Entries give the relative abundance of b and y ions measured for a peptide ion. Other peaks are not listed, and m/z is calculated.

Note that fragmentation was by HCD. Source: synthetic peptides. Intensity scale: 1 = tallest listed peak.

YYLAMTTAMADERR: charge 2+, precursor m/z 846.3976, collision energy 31
175.119=0.519 <y1>
327.134=1.000 <b2>
331.220=0.384 <y2>
440.218=0.514 <b3>
460.263=0.750 <y3>
511.255=0.253 <b4>
525.753=0.100 <y9²⁺>
575.290=0.099 <y4>
591.274=0.144 <y10²⁺>
626.792=0.206 <y11²⁺>
642.296=0.084 <b5>
646.327=0.054 <y5>
683.334=0.481 <y12²⁺>
743.343=0.050 <b6>
759.342=0.052 <b13²⁺>
764.866=0.268 <y13²⁺>
777.367=0.052 <y6>
848.404=0.134 <y7>
915.428=0.079 <b8>
949.452=0.121 <y8>
1046.469=0.049 <b9>
1050.500=0.191 <y9>
1181.540=0.159 <y10>
1232.533=0.115 <b11>
1252.577=0.182 <y11>
1365.661=0.074 <y12>
1517.676=0.148 <b13>

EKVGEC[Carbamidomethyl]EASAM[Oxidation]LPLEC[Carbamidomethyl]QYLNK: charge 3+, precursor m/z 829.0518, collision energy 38
147.113=0.518 <y1>
258.145=0.230 <b2>
261.156=0.831 <y2>
357.213=0.278 <b3>
374.240=0.299 <y3>
537.303=0.320 <y4>
582.790=0.083 <y9²⁺>
665.362=0.077 <y5>
825.392=0.472 <y6>
954.435=0.588 <y7>
990.420=0.126 <b9>
1061.457=0.392 <b10>
1067.519=0.299 <y8>
1164.572=1.000 <y9>

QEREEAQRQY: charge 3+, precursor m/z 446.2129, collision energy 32
182.081=0.298 <y1>
466.241=0.681 <y3>
514.249=0.511 <b8²⁺>
540.265=0.583 <y8²⁺>
578.279=0.403 <b9²⁺>
594.299=1.000 <y4>
604.786=0.740 <y9²⁺>
665.337=0.712 <y5>

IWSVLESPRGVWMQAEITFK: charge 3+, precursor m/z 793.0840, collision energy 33
147.113=0.317 <y1>
294.181=0.243 <y2>
300.171=0.411 <b2>
387.203=0.070 <b3>
395.229=0.367 <y3>
508.313=0.153 <y4>
637.356=0.046 <y5>
655.334=0.035 <y11²⁺>
708.393=0.061 <y6>
781.911=0.055 <y13²⁺>
825.427=0.288 <y14²⁺>
889.948=0.302 <y15²⁺>
946.490=0.412 <y16²⁺>
967.492=0.052 <y8>
996.025=0.149 <y17²⁺>
1039.541=1.000 <y18²⁺>
1068.584=0.052 <b9>
1132.580=0.129 <y19²⁺>
1153.571=0.059 <y9>

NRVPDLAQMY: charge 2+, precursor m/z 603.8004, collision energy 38
182.081=0.343 <y1>
271.151=0.163 <b2>
291.653=0.016 <b5²⁺>
313.122=0.164 <y2>
348.195=0.041 <b6²⁺>
370.220=0.154 <b3>
383.714=0.076 <b7²⁺>
447.743=0.008 <b8²⁺>
467.272=0.009 <b4>
513.263=0.008 <b9²⁺>
582.299=1.000 <b5>
695.383=0.617 <b6>
766.421=0.513 <b7>
894.479=0.504 <b8>
1025.520=0.023 <b9>

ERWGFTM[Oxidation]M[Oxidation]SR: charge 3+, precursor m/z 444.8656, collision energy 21
175.119=0.073 <y1>
205.097=0.032 <y3²⁺>
262.151=0.268 <y2>
278.615=0.274 <y4²⁺>
286.151=0.054 <b2>
329.138=1.000 <y5²⁺>
389.188=0.197 <b6²⁺>
402.673=0.059 <y6²⁺>
409.186=0.704 <y3>
462.705=0.104 <b7²⁺>
524.223=0.102 <y8²⁺>
529.252=0.439 <b4>
556.222=0.969 <y4>
602.273=0.041 <y9²⁺>
657.269=0.711 <y5>
676.320=0.749 <b5>
777.368=0.151 <b6>

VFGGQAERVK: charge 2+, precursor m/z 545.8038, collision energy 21
147.113=0.150 <y1>
246.181=0.036 <y2>
247.144=0.461 <b2>
304.166=0.112 <b3>
361.187=0.024 <b4>
394.225=0.100 <y7²⁺>
402.282=0.155 <y3>
422.735=0.795 <y8²⁺>
472.751=0.096 <b9²⁺>
489.246=0.068 <b5>
496.270=0.875 <y9²⁺>
531.325=0.106 <y4>
602.362=0.220 <y5>
689.325=0.067 <b7>
730.421=0.080 <y6>
787.442=0.071 <y7>
844.464=1.000 <y8>
944.495=0.158 <b9>
991.532=0.052 <y9>

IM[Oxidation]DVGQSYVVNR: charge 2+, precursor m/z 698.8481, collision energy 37
175.119=0.220 <y1>
261.127=0.379 <b2>
289.162=0.165 <y2>
376.154=0.561 <b3>
388.230=0.212 <y3>
475.222=0.035 <b4>
487.299=0.154 <y4>
532.244=0.011 <b5>
650.362=0.158 <y5>
737.394=0.369 <y6>
865.453=0.153 <y7>
922.474=1.000 <y8>
1021.543=0.305 <y9>
1136.569=0.505 <y10>
1283.605=0.011 <y11>

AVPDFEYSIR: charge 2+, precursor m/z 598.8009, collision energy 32
171.113=0.139 <b2>
175.119=0.110 <y1>
288.203=0.028 <y2>
375.235=0.130 <y3>
407.708=0.012 <y6²⁺>
513.748=1.000 <y8²⁺>
538.298=0.417 <y4>
563.282=0.009 <y9²⁺>
667.341=0.330 <y5>
814.409=0.863 <y6>
929.436=0.786 <y7>
1026.489=0.599 <y8>

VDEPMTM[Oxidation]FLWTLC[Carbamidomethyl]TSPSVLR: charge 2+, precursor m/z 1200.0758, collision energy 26
175.119=0.108 <y1>
288.203=0.112 <y2>
571.356=0.330 <y5>
572.238=0.038 <b5>
658.388=0.221 <y6>
673.286=0.044 <b6>
759.436=0.218 <y7>
820.322=0.143 <b7>
919.467=0.445 <y8>
967.390=0.177 <b8>
1028.507=1.000 <y17²⁺>
1032.551=0.280 <y9>
1080.474=0.263 <b9>
1093.028=0.165 <y18²⁺>
1133.598=0.597 <y10>
1150.542=0.035 <y19²⁺>
1266.553=0.209 <b10>
1319.678=0.492 <y11>
1367.601=0.042 <b11>
1432.762=0.212 <y12>
1480.685=0.047 <b12>
1579.830=0.129 <y13>

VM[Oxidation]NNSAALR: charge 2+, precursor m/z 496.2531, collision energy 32
175.119=0.155 <y1>
247.111=0.231 <b2>
288.203=0.055 <y2>
359.240=0.115 <y3>
361.154=0.027 <b3>
430.277=0.135 <y4>
446.719=0.181 <y8²⁺>
475.197=0.014 <b4>
517.309=0.256 <y5>
562.229=0.007 <b5>
631.352=0.223 <y6>
633.266=0.004 <b6>
745.395=1.000 <y7>
892.431=0.084 <y8>

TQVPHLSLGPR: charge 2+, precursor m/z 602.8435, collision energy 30
175.119=0.009 <y1>
230.114=0.746 <b2>
272.172=0.006 <y2>
329.182=0.176 <b3>
390.230=0.142 <y7²⁺>
426.235=0.003 <b4>
438.751=0.493 <b8²⁺>
438.756=0.493 <y8²⁺>
442.277=0.016 <y4>
488.290=0.121 <y9²⁺>
529.309=0.083 <y5>
552.320=0.011 <y10²⁺>
563.294=0.010 <b5>
642.393=0.104 <y6>
676.378=0.015 <b6>
763.410=0.004 <b7>
779.452=0.058 <y7>
876.494=1.000 <b8>
876.505=1.000 <y8>
975.573=0.135 <y9>

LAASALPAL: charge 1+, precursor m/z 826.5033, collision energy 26
185.128=0.020 <b2>
203.139=0.014 <y2>
256.166=0.039 <b3>
300.192=0.738 <y3>
343.198=0.111 <b4>
413.276=0.242 <y4>
414.235=1.000 <b5>
484.313=0.008 <y5>
527.319=0.875 <b6>
571.345=0.011 <y6>
624.372=0.052 <b7>
642.382=0.018 <y7>
695.409=0.070 <b8>
713.419=0.003 <y8>

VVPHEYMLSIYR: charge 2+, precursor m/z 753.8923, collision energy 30
175.119=0.035 <y1>
199.144=0.030 <b2>
338.182=0.010 <y2>
538.298=0.059 <y4>
606.298=0.437 <y9²⁺>
651.382=0.069 <y5>
654.824=1.000 <y10²⁺>
704.358=0.033 <y11²⁺>
782.423=0.083 <y6>
945.486=0.282 <y7>
1056.518=0.014 <b9>
1074.529=0.475 <y8>
1211.588=0.085 <y9>
1308.641=0.153 <y10>